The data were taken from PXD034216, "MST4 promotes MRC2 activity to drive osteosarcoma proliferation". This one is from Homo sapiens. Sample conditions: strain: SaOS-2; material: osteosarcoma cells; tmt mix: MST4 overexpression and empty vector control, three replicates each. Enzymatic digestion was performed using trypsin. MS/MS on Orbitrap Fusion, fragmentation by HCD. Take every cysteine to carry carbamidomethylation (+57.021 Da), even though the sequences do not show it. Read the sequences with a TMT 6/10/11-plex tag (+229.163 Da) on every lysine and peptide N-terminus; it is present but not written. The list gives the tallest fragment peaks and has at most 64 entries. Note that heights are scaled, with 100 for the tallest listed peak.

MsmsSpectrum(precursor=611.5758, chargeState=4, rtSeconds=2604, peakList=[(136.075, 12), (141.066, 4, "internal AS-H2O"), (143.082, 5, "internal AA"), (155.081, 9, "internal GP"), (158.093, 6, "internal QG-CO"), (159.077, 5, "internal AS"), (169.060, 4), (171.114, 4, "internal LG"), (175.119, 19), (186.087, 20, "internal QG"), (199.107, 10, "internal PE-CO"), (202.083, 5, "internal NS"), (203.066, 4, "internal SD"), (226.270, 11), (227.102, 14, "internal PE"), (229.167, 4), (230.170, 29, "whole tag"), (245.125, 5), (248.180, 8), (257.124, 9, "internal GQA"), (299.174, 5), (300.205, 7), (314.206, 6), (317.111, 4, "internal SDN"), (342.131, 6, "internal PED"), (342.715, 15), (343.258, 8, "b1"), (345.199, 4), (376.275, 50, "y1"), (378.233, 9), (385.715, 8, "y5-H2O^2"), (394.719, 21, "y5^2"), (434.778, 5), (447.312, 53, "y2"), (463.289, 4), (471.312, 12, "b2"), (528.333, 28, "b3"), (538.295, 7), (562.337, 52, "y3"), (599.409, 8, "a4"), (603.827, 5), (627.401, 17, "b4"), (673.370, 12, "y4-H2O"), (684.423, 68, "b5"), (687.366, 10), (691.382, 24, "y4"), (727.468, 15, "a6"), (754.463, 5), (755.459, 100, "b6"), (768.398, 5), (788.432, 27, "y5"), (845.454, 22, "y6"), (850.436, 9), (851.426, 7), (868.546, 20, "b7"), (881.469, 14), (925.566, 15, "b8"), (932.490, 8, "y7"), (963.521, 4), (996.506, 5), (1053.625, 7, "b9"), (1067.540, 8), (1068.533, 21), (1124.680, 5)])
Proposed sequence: LQGVGALGQAASDNSGPEDAK
Estimated probability: 99%
Not ruled out: none in contention
Modified residues: only the fixed ones | Monoisotopic mass: 2442.2756 Da | Share of listed intensity explained: 76% | Bond coverage: 16 of 20 | Observed mass: 2442.274 Da